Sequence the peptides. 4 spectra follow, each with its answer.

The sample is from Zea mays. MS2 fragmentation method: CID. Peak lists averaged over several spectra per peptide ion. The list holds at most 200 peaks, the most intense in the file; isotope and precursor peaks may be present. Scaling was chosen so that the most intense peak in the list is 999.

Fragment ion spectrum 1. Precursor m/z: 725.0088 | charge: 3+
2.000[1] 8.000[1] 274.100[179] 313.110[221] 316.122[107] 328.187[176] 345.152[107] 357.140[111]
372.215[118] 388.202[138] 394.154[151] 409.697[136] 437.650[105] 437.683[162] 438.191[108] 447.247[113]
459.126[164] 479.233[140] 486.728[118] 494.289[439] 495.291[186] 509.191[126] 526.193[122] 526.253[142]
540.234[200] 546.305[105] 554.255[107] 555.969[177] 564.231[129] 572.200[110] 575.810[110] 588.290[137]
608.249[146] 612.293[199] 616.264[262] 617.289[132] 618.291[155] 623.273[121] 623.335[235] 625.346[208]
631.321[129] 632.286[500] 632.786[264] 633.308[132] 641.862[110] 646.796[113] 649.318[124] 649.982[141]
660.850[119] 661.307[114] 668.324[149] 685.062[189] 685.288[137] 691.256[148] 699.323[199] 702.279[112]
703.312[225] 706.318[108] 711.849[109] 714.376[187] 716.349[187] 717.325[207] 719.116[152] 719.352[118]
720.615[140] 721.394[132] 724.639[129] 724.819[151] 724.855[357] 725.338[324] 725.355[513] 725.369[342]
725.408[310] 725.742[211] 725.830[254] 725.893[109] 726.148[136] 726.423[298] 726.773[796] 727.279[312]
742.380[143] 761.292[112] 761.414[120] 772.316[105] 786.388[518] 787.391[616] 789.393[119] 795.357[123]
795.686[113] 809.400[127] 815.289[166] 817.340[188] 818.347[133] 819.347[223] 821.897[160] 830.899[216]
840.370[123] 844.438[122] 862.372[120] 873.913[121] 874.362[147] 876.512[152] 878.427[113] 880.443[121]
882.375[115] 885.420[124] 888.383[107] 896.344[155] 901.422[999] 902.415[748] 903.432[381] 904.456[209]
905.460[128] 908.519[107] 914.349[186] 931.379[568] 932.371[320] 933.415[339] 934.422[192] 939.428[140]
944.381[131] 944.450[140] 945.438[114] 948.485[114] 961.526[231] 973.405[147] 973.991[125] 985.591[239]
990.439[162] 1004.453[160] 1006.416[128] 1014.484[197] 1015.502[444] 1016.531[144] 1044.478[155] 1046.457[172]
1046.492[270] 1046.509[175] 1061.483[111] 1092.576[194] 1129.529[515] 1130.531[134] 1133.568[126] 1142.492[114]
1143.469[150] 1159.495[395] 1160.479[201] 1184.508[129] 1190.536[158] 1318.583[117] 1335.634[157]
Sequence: IVDQC[+57.0215]SNGGLDLDYETVFK
Confidence: high, 99%
Ion assignments:
- int. SNGG, 316.122
- b3, 328.187
- int. YET, 394.154
- y4, 494.289
- y4 isotope, 495.291
- b5, 616.264
- y5, 623.335
- b6-H2O, 685.288
- b6, 703.312
- y6, 786.388
- b7, 817.340
- b7 isotope, 818.347
- b8, 874.362
- y7, 901.422
- y7 isotope, 902.415
- y7 2nd isotope, 903.432
- b9-NH3, 914.349
- b9, 931.379
- b9 isotope, 932.371
- y8, 1014.484
- b10, 1044.478
- y9, 1129.529
- y9 isotope, 1130.531
- b11-NH3, 1142.492
- b11, 1159.495
- b11 isotope, 1160.479

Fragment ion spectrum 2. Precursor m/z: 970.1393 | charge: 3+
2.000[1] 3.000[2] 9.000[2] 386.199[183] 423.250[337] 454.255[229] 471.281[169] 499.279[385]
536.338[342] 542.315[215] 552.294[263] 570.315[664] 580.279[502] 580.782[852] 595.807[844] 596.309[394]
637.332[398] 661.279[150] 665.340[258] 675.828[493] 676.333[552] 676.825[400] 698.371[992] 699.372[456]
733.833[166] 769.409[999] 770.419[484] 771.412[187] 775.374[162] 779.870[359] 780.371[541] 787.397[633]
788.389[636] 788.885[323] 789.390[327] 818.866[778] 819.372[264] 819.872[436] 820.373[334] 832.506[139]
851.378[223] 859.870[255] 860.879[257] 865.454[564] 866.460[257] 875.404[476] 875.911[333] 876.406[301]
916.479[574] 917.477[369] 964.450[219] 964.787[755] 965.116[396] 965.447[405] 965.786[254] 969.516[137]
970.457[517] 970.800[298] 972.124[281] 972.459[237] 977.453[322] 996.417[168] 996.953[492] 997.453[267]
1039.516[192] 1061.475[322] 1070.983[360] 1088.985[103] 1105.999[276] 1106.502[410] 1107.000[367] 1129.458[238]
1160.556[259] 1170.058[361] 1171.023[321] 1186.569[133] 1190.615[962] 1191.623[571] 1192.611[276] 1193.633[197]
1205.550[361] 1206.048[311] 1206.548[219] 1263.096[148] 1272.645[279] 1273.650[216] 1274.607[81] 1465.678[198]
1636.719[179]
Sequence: LGGSALAQAFDQIGNDC[+57.0215]PDIDDVLYLK
Confidence: high, 99%
Ion assignments:
- b5, 386.199
- y3, 423.250
- a6, 471.281
- b6, 499.279
- y4, 536.338
- a7, 542.315
- b7, 570.315
- y10(2+), 595.807
- y10(2+) isotope, 596.309
- y11(2+), 675.828
- y11(2+) isotope, 676.333
- y11(2+) 2nd isotope, 676.825
- b8, 698.371
- b8 isotope, 699.372
- b9, 769.409
- b9 isotope, 770.419
- b9 2nd isotope, 771.412
- y14(2+), 818.866
- y14(2+) isotope, 819.372
- y14(2+) 2nd isotope, 819.872
- y14(2+) 3rd isotope, 820.373
- y7, 865.454
- y7 isotope, 866.460
- y15(2+), 875.404
- y15(2+) isotope, 875.911
- y15(2+) 2nd isotope, 876.406
- b10, 916.479
- b10 isotope, 917.477
- p-NH3(3+), 964.450
- y17(2+), 996.953
- y17(2+) isotope, 997.453
- y18-H2O(2+), 1061.475
- y19(2+), 1105.999
- y19(2+) isotope, 1106.502
- y19(2+) 2nd isotope, 1107.000
- y10, 1190.615
- y10 isotope, 1191.623
- y10 2nd isotope, 1192.611
- y10 3rd isotope, 1193.633
- y21(2+), 1205.550
- y21(2+) isotope, 1206.048
- y21(2+) 2nd isotope, 1206.548
- b13, 1272.645
- b13 isotope, 1273.650
- y12, 1465.678
- y14, 1636.719

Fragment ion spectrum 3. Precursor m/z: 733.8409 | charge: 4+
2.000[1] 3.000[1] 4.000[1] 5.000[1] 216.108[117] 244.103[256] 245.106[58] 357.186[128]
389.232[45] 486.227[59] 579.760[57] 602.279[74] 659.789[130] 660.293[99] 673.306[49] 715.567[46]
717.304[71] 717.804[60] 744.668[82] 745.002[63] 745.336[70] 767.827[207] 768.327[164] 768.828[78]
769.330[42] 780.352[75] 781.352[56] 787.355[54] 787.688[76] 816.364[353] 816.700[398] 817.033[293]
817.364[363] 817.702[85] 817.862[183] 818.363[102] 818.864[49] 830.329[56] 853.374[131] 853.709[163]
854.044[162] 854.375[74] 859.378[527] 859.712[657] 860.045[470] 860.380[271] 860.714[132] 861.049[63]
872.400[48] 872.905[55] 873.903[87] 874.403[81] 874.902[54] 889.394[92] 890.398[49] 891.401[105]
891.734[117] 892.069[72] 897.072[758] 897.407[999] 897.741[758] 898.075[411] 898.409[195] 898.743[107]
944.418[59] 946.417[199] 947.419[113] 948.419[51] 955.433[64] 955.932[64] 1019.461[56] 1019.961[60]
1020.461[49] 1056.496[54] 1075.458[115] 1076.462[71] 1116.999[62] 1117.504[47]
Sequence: GWLESQGHQYIVTDDKEGPNC[+57.0215]ELEK
Confidence: high, 99%
Ion assignments:
- a2, 216.108
- b2, 244.103
- b2 isotope, 245.106
- b3, 357.186
- y3, 389.232
- b4, 486.227
- y10(2+), 602.279
- y11(2+), 659.789
- y11(2+) isotope, 660.293
- y12(2+), 717.304
- y12(2+) isotope, 717.804
- y19(3+), 744.668
- y19(3+) isotope, 745.002
- y19(3+) 2nd isotope, 745.336
- y13(2+), 767.827
- y13(2+) isotope, 768.327
- y13(2+) 2nd isotope, 768.828
- y13(2+) 3rd isotope, 769.330
- y20(3+), 787.355
- y20(3+) isotope, 787.688
- y21(3+), 816.364
- y21(3+) isotope, 816.700
- y21(3+) 2nd isotope, 817.033
- y21(3+) 3rd isotope, 817.364
- y22(3+), 859.378
- y22(3+) isotope, 859.712
- y22(3+) 2nd isotope, 860.045
- y22(3+) 3rd isotope, 860.380
- y15(2+), 873.903
- y15(2+) isotope, 874.403
- y15(2+) 2nd isotope, 874.902
- y7, 889.394
- y7 isotope, 890.398
- y23(3+), 897.072
- y23(3+) isotope, 897.407
- y23(3+) 2nd isotope, 897.741
- y23(3+) 3rd isotope, 898.075
- y8, 946.417
- y8 isotope, 947.419
- y8 2nd isotope, 948.419
- y16(2+), 955.433
- y16(2+) isotope, 955.932
- y17(2+), 1019.461
- y17(2+) isotope, 1019.961
- y17(2+) 2nd isotope, 1020.461
- y9, 1075.458
- y9 isotope, 1076.462

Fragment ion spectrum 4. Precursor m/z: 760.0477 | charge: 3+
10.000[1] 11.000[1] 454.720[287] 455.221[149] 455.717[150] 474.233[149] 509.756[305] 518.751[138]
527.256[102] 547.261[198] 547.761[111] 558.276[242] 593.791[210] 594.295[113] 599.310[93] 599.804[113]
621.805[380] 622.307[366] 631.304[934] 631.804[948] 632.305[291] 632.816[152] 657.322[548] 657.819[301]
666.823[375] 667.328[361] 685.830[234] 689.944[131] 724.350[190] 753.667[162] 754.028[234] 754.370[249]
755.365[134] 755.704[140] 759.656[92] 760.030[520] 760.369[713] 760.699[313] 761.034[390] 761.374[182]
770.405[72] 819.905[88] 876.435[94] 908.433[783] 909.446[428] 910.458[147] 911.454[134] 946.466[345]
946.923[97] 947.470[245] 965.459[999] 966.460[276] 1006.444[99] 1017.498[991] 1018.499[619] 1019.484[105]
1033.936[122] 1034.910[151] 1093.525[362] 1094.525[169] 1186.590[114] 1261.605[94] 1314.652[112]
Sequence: LFEHPPPQAPAGAGPSTM[+15.9949]TVTR
Confidence: fairly high, 90%
Ion assignments:
- y8(2+), 454.720
- y8(2+) isotope, 455.221
- y8(2+) 2nd isotope, 455.717
- y9-H2O(2+), 474.233
- y10-H2O(2+), 509.756
- y10(2+), 518.751
- b4, 527.256
- y11(2+), 547.261
- y11(2+) isotope, 547.761
- y13-CH4SO(2+), 599.310
- y13-CH4SO(2+) isotope, 599.804
- b12(2+), 621.805
- b12(2+) isotope, 622.307
- y13(2+), 631.304
- y13(2+) isotope, 631.804
- y13(2+) 2nd isotope, 632.305
- y13(2+) 3rd isotope, 632.816
- b13(2+), 657.322
- b13(2+) isotope, 657.819
- y14(2+), 666.823
- y14(2+) isotope, 667.328
- b14(2+), 685.830
- y6, 724.350
- p-H2O(3+), 754.028
- p-H2O(3+) isotope, 754.370
- p(3+), 760.030
- p(3+) isotope, 760.369
- p(3+) 2nd isotope, 760.699
- p(3+) 3rd isotope, 761.034
- b17-NH3(2+), 819.905
- y18(2+), 876.435
- y8, 908.433
- y8 isotope, 909.446
- y8 2nd isotope, 910.458
- y8 3rd isotope, 911.454
- b8, 946.466
- b8 isotope, 947.470
- y9, 965.459
- y9 isotope, 966.460
- b9, 1017.498
- b9 isotope, 1018.499
- y10-NH3, 1019.484
- y11, 1093.525
- y11 isotope, 1094.525
- y13, 1261.605
- y14-H2O, 1314.652